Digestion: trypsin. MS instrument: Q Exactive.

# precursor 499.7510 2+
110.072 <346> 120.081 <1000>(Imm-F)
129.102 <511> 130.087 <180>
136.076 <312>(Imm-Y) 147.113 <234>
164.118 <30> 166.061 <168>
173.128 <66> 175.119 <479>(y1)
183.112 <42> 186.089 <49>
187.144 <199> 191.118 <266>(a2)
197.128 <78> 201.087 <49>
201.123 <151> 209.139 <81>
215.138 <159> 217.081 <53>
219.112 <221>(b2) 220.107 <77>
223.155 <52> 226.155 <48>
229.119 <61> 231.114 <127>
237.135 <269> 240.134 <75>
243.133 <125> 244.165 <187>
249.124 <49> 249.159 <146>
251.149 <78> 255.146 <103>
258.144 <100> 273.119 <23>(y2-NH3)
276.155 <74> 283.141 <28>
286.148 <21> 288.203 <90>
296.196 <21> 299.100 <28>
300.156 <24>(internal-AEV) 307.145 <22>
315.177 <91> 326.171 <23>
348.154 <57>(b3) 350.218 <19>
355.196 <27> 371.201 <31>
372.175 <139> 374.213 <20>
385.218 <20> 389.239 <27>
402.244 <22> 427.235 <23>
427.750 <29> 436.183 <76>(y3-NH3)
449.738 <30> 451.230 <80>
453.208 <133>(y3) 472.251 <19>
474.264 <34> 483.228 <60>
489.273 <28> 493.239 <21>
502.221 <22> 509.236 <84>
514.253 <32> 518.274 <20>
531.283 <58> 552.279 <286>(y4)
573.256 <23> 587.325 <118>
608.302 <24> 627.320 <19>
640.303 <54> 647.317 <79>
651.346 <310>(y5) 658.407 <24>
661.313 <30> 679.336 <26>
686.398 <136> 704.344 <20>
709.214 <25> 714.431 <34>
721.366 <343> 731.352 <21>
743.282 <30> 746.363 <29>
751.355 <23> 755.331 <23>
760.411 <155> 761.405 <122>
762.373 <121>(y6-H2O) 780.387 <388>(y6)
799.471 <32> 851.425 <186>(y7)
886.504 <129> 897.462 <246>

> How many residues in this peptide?
Residue count: 8.

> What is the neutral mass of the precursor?
That works out to 997.487 Da: (m/z − 1.00728) × 2.

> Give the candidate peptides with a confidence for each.
FAEVVYDR, very high
Further peaks fit a co-eluting peptide: VHLEELEK (2+, m/z 498.77): y1 147.113, b2 237.135, y2 276.155, b3 350.218, y3 389.239, b5 608.302, y6 760.411, y7 897.462